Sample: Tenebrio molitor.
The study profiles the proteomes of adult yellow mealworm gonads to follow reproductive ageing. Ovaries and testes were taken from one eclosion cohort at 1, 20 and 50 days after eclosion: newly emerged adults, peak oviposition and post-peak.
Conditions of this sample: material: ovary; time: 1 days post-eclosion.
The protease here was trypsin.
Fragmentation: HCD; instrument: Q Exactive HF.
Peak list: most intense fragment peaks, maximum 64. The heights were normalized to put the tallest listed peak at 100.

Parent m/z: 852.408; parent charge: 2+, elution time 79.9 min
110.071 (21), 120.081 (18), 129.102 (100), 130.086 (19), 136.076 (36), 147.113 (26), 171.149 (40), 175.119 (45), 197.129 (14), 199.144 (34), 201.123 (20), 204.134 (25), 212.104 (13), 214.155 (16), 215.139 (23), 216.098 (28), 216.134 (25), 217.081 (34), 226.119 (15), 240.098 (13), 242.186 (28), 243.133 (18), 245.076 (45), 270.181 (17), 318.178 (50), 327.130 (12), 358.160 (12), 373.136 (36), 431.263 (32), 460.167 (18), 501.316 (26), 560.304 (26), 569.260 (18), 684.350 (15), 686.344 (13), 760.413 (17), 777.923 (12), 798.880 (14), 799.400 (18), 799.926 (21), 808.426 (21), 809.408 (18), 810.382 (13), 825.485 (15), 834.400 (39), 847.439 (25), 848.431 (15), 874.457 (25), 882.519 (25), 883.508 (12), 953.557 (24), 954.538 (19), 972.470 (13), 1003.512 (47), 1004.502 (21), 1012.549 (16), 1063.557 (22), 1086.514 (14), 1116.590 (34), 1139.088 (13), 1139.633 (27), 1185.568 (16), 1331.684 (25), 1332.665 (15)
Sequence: DEQSQIENSLEINGK
Confidence: confident, 99%
Modified residues: none
Molecular formula: C69H114N20O30
Share of listed intensity explained: 37%
Backbone bonds with an ion: 12 of 14
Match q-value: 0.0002
Organism: Tenebrio molitor
Measured neutral mass: 1702.801 Da
Order taken from the database: D1-E2, S9-L10
Peak annotations: 129.102 [y1-H2O+]; 318.178 [y3+]; 1003.512 [y9+]; 245.076 [b2+]; 373.136 [b3+]; 217.081 [a2+]; 1116.590 [y10+]; 431.263 [y4+]; 560.304 [y5+]; 147.113 [y1+]; 874.457 [y8+]; 1331.684 [y12+]; 204.134 [y2+]; 130.086 [y1-NH3+]; 460.167 [b4+]; 760.413 [y7+]